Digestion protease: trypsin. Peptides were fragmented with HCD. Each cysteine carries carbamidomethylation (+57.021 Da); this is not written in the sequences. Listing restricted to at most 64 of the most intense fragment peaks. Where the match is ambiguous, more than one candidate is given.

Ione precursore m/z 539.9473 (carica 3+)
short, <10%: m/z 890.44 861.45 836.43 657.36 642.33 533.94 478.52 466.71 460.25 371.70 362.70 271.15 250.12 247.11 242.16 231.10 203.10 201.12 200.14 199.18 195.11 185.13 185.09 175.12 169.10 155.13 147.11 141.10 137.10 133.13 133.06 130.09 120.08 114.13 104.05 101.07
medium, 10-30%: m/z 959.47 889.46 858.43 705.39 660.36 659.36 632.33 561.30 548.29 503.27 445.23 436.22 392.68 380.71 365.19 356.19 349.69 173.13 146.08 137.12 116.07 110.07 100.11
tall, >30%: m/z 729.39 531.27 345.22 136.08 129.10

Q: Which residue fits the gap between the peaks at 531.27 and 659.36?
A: The distance between the peaks is 128.09, which fits the residue mass of lysine (K), 128.09.

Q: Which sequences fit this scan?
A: RGGPYKTEPATDLGR
P(correct): 99%

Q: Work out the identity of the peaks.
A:
175.12: y1
345.22: y3
460.25: y4
561.30: y5
632.33: y6
729.39: y7
365.19: y7(2+)
858.43: y8
959.47: y9
271.15: b3
531.27: b5
659.36: b6
380.71: b7(2+)
445.23: b8(2+)
356.19: y7-H2O(2+)
642.33: b6-NH3
371.70: b7-H2O(2+)
436.22: b8-H2O(2+)
503.27: a5
533.94: prec-H2O(3+)
141.10: int(PA-CO)
169.10: int(PA)
203.10: int(TE-CO)
231.10: int(TE)
136.08: immonium Y